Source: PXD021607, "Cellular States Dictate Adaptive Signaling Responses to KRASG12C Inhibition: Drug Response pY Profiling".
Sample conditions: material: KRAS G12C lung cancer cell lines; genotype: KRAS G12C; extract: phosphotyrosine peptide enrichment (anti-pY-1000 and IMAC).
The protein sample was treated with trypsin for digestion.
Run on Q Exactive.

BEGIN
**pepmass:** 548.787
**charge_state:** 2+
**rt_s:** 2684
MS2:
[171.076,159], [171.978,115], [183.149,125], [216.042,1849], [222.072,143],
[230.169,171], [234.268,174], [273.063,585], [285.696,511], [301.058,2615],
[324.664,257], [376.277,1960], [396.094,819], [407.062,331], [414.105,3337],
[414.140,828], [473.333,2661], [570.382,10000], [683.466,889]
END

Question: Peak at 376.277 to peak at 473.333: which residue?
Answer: The residue matching the gap of 97.056 is proline (P), residue mass 97.053.

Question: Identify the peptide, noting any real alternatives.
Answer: (+42.01)-AGY(+79.97)LPPK(+229.16) 0.99

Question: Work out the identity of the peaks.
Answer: 171.08 is b2; 216.04 is immonium Y(ph); 230.17 is tag ion; 273.06 is internal GY(+79.97)-CO; 301.06 is internal GY(+79.97); 376.28 is y1; 396.09 is b3-H2O; 414.11 is b3; 414.14 is internal GY(+79.97)L; 473.33 is y2; 570.38 is y3; 683.47 is y4

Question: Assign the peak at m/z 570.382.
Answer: The signal at m/z 570.382 corresponds to y3, namely the last 3 residues (PPK), charge 1+.

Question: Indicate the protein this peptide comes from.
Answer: Phospholipid scramblase 3 (PLSCR3, Q9NRY6), residues 2 to 8.

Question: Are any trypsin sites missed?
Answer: No site was missed.

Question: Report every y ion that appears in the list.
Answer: y1, y2, y3 and y4.